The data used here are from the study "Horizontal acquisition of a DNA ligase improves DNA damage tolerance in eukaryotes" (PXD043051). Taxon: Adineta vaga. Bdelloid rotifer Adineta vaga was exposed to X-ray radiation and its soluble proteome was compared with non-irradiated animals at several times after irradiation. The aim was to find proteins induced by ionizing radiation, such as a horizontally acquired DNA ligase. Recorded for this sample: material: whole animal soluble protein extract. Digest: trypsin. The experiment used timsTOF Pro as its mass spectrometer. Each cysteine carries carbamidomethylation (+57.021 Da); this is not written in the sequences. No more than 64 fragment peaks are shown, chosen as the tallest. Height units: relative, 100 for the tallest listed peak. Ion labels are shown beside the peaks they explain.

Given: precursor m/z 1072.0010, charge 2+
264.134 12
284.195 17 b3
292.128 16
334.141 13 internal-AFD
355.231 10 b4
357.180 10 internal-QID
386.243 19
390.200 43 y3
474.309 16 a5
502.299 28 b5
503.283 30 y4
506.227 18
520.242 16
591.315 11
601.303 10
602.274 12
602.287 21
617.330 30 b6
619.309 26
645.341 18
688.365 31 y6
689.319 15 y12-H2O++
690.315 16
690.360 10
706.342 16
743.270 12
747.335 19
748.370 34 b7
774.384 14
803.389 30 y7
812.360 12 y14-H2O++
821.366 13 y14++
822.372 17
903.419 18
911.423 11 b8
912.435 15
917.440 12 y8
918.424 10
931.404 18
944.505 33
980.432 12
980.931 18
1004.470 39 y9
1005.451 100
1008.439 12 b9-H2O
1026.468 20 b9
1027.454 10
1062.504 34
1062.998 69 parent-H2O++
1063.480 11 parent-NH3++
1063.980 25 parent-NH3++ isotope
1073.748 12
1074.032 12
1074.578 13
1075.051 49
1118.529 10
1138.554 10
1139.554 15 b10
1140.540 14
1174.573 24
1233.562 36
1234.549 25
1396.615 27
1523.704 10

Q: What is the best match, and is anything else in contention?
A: LAVAFDMYDISNDGQIDQK (confidence 0.99)

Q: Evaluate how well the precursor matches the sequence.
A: Calc. m/z 1072.0042, error -3.0 ppm.

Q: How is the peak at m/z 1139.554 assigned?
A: m/z: 1139.554 | Ion: b10 | Description: the first 10 residues (LAVAFDMYDI), charge 1+

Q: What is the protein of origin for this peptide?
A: EF-hand domain-containing protein (XAT740_LOCUS27587, A0A815BXZ4, Adineta ricciae), residues 106 to 124.

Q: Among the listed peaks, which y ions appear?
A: y3, y4, y6, y7, y8, y9 and y14.